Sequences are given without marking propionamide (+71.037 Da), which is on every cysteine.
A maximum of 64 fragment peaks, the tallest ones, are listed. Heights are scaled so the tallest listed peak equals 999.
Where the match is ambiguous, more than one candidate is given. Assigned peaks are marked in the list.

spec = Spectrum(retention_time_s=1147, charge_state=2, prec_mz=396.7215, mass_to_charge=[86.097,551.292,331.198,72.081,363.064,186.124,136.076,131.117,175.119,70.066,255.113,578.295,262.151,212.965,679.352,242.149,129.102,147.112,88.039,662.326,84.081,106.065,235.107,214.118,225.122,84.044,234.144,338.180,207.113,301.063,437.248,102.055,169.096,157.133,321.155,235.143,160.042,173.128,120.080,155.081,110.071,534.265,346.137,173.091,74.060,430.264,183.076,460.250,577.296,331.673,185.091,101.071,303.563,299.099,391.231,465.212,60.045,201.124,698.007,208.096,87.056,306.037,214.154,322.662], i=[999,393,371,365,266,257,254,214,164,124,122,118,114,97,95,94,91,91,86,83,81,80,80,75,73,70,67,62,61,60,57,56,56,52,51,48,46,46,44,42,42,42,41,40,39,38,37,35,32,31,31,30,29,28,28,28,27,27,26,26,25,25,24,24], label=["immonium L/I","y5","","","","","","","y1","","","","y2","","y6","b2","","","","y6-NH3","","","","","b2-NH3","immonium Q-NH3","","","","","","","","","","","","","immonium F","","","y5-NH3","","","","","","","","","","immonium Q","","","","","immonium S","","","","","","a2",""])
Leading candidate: LQAAFSR
Chance of being right: 80%
Precursor neutral mass: 791.428 Da

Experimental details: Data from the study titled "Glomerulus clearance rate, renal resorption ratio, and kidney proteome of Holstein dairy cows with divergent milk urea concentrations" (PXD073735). Derived from Bos taurus. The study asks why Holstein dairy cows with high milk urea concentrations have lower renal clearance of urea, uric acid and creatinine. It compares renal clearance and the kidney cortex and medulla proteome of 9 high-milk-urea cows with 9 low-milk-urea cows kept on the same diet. Sample conditions: strain: German Holstein; material: kidney cortex and medulla; medium: total mixed ration, 15% crude protein. Peptides were generated by digestion with trypsin. The experiment used Q Exactive HF as its mass spectrometer.